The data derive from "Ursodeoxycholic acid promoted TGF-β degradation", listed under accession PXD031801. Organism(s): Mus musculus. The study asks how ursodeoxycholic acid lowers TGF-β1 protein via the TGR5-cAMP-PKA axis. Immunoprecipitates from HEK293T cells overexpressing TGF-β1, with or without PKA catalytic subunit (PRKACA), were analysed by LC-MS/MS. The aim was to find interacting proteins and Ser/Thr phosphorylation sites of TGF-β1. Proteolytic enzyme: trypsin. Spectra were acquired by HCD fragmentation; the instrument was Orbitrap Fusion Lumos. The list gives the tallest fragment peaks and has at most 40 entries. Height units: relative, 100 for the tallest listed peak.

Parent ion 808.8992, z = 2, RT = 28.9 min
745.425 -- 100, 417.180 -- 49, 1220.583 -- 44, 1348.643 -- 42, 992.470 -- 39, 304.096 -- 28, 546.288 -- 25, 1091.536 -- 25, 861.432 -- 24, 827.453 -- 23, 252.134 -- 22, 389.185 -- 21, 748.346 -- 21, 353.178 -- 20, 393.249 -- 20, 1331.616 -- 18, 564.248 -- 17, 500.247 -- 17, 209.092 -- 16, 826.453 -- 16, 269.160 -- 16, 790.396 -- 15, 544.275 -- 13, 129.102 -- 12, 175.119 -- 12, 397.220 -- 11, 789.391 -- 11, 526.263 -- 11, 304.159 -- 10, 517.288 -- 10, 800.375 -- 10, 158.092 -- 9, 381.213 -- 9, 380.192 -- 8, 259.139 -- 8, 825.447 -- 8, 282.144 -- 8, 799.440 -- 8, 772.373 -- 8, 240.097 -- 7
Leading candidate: [Delta:H(2)C(2)]-NKQEVMISDLEER
Conf.: 0.85
Lower-ranked matches: none found
Theoretical neutral mass: 1615.7876 Da
Error: -2.3 ppm
Backbone bonds with an ion: 9 of 12
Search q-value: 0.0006
Protein: Myosin-10 (Myh10, Q61879)
Residues: 1030-1042
Taxon: Mus musculus
Marked peaks: y_1-NH3 158.092, y_1 175.119, b_2-NH3 252.134, b_2 269.160, y_2 304.159, b_3-NH3 380.192, b_3 397.220, b_4 526.263, y_4 546.288, y_6 748.346, y_7 861.432, y_8 992.470, y_9 1091.536, y_10 1220.583, y_11-NH3 1331.616, y_11 1348.643